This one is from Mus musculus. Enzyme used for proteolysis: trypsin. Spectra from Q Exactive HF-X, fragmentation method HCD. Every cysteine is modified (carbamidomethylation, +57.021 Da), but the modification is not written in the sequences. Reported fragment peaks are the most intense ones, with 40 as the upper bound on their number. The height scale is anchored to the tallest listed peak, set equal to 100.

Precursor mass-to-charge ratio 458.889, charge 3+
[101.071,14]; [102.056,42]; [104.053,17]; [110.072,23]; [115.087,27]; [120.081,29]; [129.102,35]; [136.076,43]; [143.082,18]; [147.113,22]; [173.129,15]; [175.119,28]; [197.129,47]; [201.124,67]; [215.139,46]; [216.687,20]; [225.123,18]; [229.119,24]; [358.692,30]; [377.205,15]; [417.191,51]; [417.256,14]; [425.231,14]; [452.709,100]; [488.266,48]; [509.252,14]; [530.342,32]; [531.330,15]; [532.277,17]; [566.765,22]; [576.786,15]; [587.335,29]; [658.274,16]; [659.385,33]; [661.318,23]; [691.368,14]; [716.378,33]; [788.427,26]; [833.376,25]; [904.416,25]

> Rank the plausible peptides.
ELDIAGDEDNRK - firm

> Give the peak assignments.
102.056	a1
129.102	y1-H2O
147.113	y1
215.139	a2
225.123	b2-H2O
417.191	y7(2+)
417.256	y3
452.709	y8(2+)
509.252	y9(2+)
532.277	y4
566.765	y10(2+)
833.376	y7
904.416	y8
Looks chimeric with: RMSLVEEGAVKR/3 at m/z 458.92, with y1 175.119, b4 488.266, y5 530.342, b5 587.335, y6 659.385, b6 716.378, y7 788.427